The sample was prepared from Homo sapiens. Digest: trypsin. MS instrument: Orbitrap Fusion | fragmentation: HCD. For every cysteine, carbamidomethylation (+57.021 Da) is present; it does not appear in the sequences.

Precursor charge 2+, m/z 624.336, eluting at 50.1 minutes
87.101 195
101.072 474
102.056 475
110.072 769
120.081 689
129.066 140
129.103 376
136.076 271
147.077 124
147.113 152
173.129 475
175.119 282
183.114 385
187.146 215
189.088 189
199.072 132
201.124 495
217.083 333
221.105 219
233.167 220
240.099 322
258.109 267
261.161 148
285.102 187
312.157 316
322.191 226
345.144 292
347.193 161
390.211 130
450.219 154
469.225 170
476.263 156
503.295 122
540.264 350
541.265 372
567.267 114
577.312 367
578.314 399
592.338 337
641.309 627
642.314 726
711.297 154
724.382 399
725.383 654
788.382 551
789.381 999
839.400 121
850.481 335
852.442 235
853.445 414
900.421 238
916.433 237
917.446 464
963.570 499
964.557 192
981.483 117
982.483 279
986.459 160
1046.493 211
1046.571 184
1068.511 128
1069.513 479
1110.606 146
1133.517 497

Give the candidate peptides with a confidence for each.
HM[Oxidation]ISFLLGASR, 0.99

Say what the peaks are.
imm. H (110.072), imm. F (120.081), y1 (175.119), b2-CH4SO (221.105), b2 (285.102), y4 (390.211), y5 (503.295), precursor-CH4SO++ (592.338), y8 (850.481), y9 (963.570), y10 (1110.606)

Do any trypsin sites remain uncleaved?
None present.

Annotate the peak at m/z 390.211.
At m/z 390.211 the ion is y4, which denotes the last 4 residues (GASR), charge 1+.

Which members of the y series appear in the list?
y1, y4, y5, y8, y9 and y10.